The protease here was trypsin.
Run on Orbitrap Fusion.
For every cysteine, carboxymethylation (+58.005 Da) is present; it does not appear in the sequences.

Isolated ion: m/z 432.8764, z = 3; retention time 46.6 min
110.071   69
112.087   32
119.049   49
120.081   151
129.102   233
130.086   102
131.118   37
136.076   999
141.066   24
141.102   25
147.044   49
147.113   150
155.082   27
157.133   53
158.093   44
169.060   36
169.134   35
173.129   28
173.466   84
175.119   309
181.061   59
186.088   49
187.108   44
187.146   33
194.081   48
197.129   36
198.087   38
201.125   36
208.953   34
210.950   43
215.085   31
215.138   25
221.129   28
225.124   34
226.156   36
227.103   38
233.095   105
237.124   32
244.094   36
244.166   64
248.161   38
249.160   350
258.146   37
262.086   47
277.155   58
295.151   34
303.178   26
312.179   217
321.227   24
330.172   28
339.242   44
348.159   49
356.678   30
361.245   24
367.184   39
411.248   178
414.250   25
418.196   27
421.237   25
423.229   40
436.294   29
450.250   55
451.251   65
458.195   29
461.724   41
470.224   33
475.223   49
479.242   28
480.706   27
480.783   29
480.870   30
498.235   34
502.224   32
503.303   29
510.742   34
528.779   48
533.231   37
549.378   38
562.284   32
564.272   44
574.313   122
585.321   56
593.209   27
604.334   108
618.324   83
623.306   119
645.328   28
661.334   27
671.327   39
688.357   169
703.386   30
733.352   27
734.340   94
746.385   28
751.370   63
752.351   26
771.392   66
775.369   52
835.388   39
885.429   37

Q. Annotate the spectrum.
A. 110.071 is imm H, 112.087 is imm R-NH3, 136.076 is imm Y, 158.093 is y1-NH3+, 175.119 is y1+, 186.088 is AN internal, 249.160 is a2+, 262.086 is NM[+15.9949] internal, 277.155 is b2+, 295.151 is y2-NH3+, 312.179 is y2+, 411.248 is y3+, 418.196 is y6++, 475.223 is y7++, 502.224 is y8-NH3++, 510.742 is y8++, 574.313 is y4+, 671.327 is y5-NH3+, 688.357 is y5+, 771.392 is y6-CH4SO+, 835.388 is y6+

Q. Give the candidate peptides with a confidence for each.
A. YLANM[+15.9949]NYVHR
How sure: 99%

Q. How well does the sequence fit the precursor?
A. The calculated m/z equals 432.8766; accordingly, the error equals -0.6 ppm.